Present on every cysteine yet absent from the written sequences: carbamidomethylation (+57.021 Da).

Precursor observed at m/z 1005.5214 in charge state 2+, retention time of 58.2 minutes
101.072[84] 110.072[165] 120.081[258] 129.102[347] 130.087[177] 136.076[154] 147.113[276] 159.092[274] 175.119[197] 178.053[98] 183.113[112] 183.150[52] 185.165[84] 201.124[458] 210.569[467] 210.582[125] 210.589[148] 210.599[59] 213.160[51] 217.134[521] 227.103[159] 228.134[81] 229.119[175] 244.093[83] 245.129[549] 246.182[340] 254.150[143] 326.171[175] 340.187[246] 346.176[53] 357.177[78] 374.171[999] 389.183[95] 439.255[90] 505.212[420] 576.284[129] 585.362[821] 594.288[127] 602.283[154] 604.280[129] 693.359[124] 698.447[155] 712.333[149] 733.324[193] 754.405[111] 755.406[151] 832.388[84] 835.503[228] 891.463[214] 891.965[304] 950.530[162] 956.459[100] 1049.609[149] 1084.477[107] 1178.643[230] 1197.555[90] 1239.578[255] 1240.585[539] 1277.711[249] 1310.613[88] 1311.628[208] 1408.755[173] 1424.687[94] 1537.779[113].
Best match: DLPFEMVEVDHLPEIVK
Confidence: 99%
Precursor mass error: +5.1 ppm
Explained intensity: 55%
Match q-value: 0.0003
Protein: Uncharacterized protein (BOX15_Mlig011681g1, A0A267E7W7)
Position in protein: 242-258
Peaks accounted for:
m/z 147.113: y1
m/z 246.182: y2
m/z 585.362: y5
m/z 698.447: y6
m/z 835.503: y7
m/z 950.530: y8
m/z 1049.609: y9
m/z 1178.643: y10
m/z 1277.711: y11
m/z 1408.755: y12
m/z 891.463: y15++
m/z 229.119: b2
m/z 326.171: b3
m/z 602.283: b5
m/z 733.324: b6
m/z 832.388: b7
m/z 129.102: y1-H2O
m/z 130.087: y1-NH3
m/z 201.124: a2
m/z 340.187: internal-LPE
m/z 374.171: internal-PFE
m/z 439.255: internal-PEIV
m/z 505.212: internal-PFEM
m/z 604.280: internal-PFEMV
m/z 110.072: immonium H
m/z 120.081: immonium F
m/z 891.965: y15++ M+1

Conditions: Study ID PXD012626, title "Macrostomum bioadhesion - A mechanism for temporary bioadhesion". The analysed material came from Macrostomum lignano. Recorded for this sample: strain: DV1; material: tail tissue; extract: deglycosylated. Digested with trypsin. Instrument: Q Exactive, HCD.